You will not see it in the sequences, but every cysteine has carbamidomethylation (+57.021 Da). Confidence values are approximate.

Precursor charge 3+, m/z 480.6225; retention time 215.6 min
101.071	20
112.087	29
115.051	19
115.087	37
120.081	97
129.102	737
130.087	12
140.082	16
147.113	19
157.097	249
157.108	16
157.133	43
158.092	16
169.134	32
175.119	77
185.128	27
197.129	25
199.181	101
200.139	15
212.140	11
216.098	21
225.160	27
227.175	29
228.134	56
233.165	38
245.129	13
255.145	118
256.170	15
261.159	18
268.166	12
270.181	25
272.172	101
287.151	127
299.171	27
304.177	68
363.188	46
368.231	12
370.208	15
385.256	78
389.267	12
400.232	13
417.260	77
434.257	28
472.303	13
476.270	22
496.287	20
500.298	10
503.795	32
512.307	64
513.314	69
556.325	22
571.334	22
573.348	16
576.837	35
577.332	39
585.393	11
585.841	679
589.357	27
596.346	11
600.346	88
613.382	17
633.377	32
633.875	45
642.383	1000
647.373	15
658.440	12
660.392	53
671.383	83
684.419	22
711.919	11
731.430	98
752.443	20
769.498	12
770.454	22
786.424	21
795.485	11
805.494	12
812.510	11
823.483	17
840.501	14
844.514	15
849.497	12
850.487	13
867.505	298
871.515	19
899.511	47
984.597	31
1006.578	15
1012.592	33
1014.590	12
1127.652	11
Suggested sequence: (+43.01)-ILFRPVASQLPR
Match probability: 99%
Chemical formula: C66H110N20O16
Calculated monoisotopic mass: 1438.8409 Da
Mass error: +3.3 ppm
Matched intensity: 78%
Cleavages seen: 11 of 11
Source protein: Prohibitin 1 (PHB1, P35232)
Location: 94-105
Precursor neutral mass: 1438.846 Da
Peak identities: y1 at 175.119; y2 at 272.172; y3 at 385.256; y4 at 513.314; y5 at 600.346; y6 at 671.383; y7 at 770.454; y8 at 867.505; y8++ at 434.257; y9++ at 512.307; y10++ at 585.841; y11++ at 642.383; b1 at 157.097; b2 at 270.181; b4 at 573.348; b11++ at 633.377; y1-H2O at 157.108; y1-NH3 at 158.092; y2-NH3 at 255.145; y3-NH3 at 368.231; y4-NH3 at 496.287; y8-H2O at 849.497; y9-NH3 at 1006.578; y9-NH3++ at 503.795; y10-H2O++ at 576.837; y10-NH3++ at 577.332; y11-NH3++ at 633.875; b4-NH3 at 556.325; b6-NH3 at 752.443; b7-NH3 at 823.483; a1 at 129.102; internal PV-CO at 169.134; internal PV at 197.129; internal SQ at 216.098; internal LF-CO at 233.165; internal LF at 261.159; internal PVA at 268.166; internal FR at 304.177; internal LFR at 417.260; internal FRPV at 500.298; imm(Q) at 101.071; imm(R-NH3) at 112.087; imm(F) at 120.081

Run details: Material from Homo sapiens was analysed. Conditions of this sample: material: cell line; strain: SNU119. The protease here was trypsin. Fragmentation technique: HCD.